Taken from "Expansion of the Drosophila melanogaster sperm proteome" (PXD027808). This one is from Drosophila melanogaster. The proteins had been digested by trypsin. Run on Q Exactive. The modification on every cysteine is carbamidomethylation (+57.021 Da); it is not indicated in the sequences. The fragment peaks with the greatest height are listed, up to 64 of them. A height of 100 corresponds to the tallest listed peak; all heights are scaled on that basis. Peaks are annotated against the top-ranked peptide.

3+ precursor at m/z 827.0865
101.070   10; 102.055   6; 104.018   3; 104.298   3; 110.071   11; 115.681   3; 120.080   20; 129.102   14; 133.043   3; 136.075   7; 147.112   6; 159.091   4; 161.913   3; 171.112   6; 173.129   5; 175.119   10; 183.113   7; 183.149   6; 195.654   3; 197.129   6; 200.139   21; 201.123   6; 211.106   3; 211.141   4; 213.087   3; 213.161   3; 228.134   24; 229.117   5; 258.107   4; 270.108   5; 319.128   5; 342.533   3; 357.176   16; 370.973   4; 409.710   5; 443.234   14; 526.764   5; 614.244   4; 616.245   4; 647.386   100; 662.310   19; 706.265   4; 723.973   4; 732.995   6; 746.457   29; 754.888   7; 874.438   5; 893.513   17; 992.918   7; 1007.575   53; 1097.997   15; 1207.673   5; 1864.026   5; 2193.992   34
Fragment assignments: {"Q immonium": 101.07, "E immonium": 102.06, "F immonium": 120.08, "Y immonium": 136.08, "int(SI-CO)": 173.13, "y1": 175.12, "int(SI-H2O)": 183.11, "int(VP)": 197.13, "a2": 200.14, "int(SI)": 201.12, "b2-NH3": 211.11, "int(VI)": 213.16, "b2": 228.13, "int(EQ)": 258.11, "b3": 357.18, "y5": 647.39, "y6": 746.46, "y7": 893.51, "y8": 1007.58, "y10": 1207.67}
Top hit: NLEAAQTEQGTESINFVPVIYR
Probability correct: 90%
Intensity explained: 60%
Backbone bonds with an ion: 8 of 21
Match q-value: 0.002
Source protein: AFG3 like matrix AAA peptidase subunit 2, isoform A (Afg3l2, Q8T4G5)
Neutral mass: 2478.238 Da
Order not shown by the fragments: N1-L2, A4-E12, S13-I14, P18-Y21